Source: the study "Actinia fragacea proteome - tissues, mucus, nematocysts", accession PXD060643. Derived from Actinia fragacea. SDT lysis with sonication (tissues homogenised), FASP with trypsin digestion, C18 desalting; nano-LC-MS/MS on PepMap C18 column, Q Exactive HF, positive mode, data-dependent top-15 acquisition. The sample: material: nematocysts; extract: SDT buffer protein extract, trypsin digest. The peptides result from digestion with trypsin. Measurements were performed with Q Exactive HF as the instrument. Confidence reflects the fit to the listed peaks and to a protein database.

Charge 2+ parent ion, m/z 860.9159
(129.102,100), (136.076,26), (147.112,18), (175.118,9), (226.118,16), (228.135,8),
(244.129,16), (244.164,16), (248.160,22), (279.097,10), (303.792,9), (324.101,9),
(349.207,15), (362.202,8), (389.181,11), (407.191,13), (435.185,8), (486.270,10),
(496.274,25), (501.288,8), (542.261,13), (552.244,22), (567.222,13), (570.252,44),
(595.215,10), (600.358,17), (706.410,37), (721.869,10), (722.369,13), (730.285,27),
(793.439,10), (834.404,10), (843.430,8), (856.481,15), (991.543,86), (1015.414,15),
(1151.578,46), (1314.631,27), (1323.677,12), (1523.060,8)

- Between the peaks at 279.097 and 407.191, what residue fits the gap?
  Measured gap 128.094 versus residue mass 128.095: a match to lysine (K).

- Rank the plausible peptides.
  YDKYC[Carbamidomethyl]PTSPLFTTK
Estimated confidence: 99%

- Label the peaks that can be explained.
  147.112 y(1)
248.160 y(2)
349.207 y(3)
496.274 y(4)
706.410 y(6)
793.439 y(7)
991.543 y(9)
1151.578 y(10)
1314.631 y(11)
721.869 y(12)^2+
279.097 b(2)
407.191 b(3)
570.252 b(4)
730.285 b(5)
1015.414 b(8)
129.102 y(1)-H2O
389.181 b(3)-H2O
552.244 b(4)-H2O
542.261 a(4)
244.129 internal-DK
324.101 internal-YC[Carbamidomethyl]
567.222 internal-DKYC[Carbamidomethyl]
136.076 imm. Y
722.369 y(12)^2+ 13C